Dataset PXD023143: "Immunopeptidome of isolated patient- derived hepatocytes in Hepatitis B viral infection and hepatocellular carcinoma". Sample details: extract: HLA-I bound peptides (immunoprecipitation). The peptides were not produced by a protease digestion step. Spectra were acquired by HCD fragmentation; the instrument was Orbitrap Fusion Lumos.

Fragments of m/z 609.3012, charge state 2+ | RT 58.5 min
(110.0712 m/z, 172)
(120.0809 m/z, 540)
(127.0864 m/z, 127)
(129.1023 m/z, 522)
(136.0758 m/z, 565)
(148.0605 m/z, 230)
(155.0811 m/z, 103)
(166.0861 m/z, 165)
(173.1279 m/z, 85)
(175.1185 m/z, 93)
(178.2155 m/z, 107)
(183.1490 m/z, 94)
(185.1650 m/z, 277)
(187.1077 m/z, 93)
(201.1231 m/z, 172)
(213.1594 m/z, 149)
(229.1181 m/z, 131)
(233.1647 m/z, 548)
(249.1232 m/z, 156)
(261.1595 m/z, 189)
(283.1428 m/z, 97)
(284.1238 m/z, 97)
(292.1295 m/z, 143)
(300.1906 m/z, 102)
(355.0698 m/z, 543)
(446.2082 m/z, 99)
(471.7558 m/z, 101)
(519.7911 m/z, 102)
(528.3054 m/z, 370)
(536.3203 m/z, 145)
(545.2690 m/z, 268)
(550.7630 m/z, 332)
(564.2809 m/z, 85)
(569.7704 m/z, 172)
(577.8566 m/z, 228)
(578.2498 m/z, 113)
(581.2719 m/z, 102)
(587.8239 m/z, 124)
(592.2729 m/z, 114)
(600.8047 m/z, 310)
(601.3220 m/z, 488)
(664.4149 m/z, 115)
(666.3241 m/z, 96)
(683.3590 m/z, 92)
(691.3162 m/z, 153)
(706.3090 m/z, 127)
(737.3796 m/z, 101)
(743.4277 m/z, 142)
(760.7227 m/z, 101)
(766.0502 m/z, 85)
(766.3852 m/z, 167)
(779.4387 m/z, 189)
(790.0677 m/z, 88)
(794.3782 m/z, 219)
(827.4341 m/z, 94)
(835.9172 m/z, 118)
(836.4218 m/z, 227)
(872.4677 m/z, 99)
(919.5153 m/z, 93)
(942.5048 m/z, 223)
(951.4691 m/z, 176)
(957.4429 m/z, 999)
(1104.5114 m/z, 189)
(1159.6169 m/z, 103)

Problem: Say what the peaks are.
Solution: y7 957.4429, Y immonium 136.0758, a2 233.1647, F immonium 120.0809, y6 794.3782, y8 1104.5114, b2 261.1595, b7 951.4691, y1 166.0861, y2-18 249.1232, y5 666.3241

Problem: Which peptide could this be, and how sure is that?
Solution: {"LFYQRQDTF": "99%"}

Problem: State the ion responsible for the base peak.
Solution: You are looking at y7 at m/z 957.4429, which corresponds to the last 7 residues (YQRQDTF), charge 1+.

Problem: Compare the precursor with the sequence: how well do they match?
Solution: Expected m/z 609.3011; deviation +0.1 ppm.

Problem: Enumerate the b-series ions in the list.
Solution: b2 and b7.

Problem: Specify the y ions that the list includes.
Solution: y1, y5, y6, y7 and y8.